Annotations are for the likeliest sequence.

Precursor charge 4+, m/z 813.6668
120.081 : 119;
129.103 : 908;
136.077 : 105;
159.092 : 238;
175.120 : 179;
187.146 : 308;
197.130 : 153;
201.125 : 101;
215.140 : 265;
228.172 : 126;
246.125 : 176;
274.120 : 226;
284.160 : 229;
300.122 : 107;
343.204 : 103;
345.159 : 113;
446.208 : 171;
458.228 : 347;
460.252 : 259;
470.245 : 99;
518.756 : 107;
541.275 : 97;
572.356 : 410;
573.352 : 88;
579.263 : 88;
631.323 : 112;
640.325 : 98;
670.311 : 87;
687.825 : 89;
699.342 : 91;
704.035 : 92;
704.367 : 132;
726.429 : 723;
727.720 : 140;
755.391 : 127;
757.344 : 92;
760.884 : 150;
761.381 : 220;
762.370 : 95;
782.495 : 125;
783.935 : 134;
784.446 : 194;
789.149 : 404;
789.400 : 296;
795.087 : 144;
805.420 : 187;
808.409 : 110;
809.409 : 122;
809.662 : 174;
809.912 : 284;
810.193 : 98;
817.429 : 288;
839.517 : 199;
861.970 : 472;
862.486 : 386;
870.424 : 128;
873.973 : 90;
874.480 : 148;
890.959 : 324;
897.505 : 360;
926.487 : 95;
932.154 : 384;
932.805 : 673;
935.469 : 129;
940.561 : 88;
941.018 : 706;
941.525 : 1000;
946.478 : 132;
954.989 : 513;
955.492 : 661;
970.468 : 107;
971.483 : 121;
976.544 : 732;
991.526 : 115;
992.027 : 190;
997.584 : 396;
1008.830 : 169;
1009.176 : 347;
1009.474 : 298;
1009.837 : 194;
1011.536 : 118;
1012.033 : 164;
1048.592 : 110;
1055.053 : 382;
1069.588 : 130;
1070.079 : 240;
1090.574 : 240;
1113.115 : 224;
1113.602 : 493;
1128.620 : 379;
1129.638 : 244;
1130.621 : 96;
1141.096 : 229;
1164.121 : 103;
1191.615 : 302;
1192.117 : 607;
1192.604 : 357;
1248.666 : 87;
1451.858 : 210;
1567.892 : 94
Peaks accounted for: 175.12 is y1 +R, 460.25 is y7^2, 760.88 is y12^2, 817.43 is y13^2 +L, 890.96 is y14^2 +F, 954.99 is y15^2 +Q, 1011.54 is y16^2 +I, 1055.05 is y17^2 +S, 1090.57 is y18^2 +A, 1141.10 is y19^2 +T, 1191.62 is y20^2 +T, 932.15 is y24^3, 1008.83 is y26^3 +DD, 228.17 is b2 +VK, 343.20 is b3 +D, 458.23 is b4 +D, 670.31 is b6 +PD, 757.34 is b7 +S, 870.42 is b8 +I, 971.48 is b9 +T, 809.91 is b15^2, 808.41 is y13-H2O^2, 946.48 is y15-NH3^2, 809.41 is prec-NH3^4, 300.12 is internal PDS, 120.08 is imm F, 761.38 is y12^2+i, 809.66 is prec-NH3^4+i, 955.49 is y15^2+i, 1012.03 is y16^2+i, 1192.12 is y20^2+i
Candidate sequences:
1) VKDDPDSITTASIQFLNKTEEERQSMIR 0.99
Modifications: none; Precursor mass error: +7.4 ppm; Explained intensity: 30%; Cleavages seen: 16 of 27; From protein: Flotillin, C-terminal domain protein (DEACI_0823, A0A8S0WWC2); Residues: 98-125; Species: Acididesulfobacillus acetoxydans; Residues whose order the peaks leave open: V1-K2, P5-D6, N17-E21, E22-I27
Further peaks fit a co-eluting peptide: ITSWASAGVDPLIMGTGPIPATRK/3 at m/z 813.78, with 215.14 is b2, 572.36 is y5, 782.50 is y7, 839.52 is y8, 940.56 is y9, 997.58 is y10, 1451.86 is y14

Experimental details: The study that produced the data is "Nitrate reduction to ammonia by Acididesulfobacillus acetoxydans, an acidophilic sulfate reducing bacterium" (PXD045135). Sample species: Acididesulfobacillus acetoxydans. Digestion of the proteins employed trypsin. Peptides were fragmented with HCD and the spectra were recorded on Orbitrap Exploris 480.